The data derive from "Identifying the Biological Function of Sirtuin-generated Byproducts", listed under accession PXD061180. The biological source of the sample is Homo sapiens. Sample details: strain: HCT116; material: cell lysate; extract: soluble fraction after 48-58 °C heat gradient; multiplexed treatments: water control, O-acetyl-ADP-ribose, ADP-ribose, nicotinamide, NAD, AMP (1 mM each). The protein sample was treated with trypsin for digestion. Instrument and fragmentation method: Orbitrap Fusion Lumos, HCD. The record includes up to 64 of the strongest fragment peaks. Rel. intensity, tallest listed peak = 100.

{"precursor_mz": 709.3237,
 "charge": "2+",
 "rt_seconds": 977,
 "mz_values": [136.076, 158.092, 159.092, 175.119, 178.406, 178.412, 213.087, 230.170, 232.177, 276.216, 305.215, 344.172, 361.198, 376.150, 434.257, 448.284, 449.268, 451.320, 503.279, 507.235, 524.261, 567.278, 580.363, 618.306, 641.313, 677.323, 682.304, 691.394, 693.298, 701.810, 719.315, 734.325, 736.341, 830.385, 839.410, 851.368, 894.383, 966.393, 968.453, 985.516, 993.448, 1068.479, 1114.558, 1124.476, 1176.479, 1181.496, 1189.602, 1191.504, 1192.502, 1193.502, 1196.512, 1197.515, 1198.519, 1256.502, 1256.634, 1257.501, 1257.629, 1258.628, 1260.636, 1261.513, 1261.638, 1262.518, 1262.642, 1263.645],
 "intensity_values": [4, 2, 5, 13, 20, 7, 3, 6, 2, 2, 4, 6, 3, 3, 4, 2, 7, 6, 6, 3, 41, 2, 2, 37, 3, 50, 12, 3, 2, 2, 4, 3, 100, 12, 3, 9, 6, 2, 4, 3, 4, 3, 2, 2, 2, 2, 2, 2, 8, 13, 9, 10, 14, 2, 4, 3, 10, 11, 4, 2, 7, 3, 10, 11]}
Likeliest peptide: [TMTpro]-M[Oxidation]DDPDYWR
Confidence: 99%
Share of listed intensity explained: 59%; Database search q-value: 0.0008; Protein: Ribosome biogenesis protein BOP1 (BOP1, Q14137); Residues: 176-183; Species: Homo sapiens; Measured neutral mass: 1416.633 Da; Residues whose order the peaks leave open: P4-D5
Peaks accounted for: 136.076: Y immonium, 158.092: y1-NH3, 159.092: W immonium, 175.119: y1, 305.215: whole tag, 344.172: y2-NH3, 361.198: y2, 376.150: internal PDY, 503.279: b2-CH4SO, 507.235: y3-NH3, 524.261: y3, 567.278: b2, 618.306: b3-CH4SO, 677.323: precursor-CH4SO++, 682.304: b3, 719.315: y5-NH3, 736.341: y5, 830.385: b5-CH4SO, 851.368: y6, 894.383: b5, 966.393: y7, 993.448: b6-CH4SO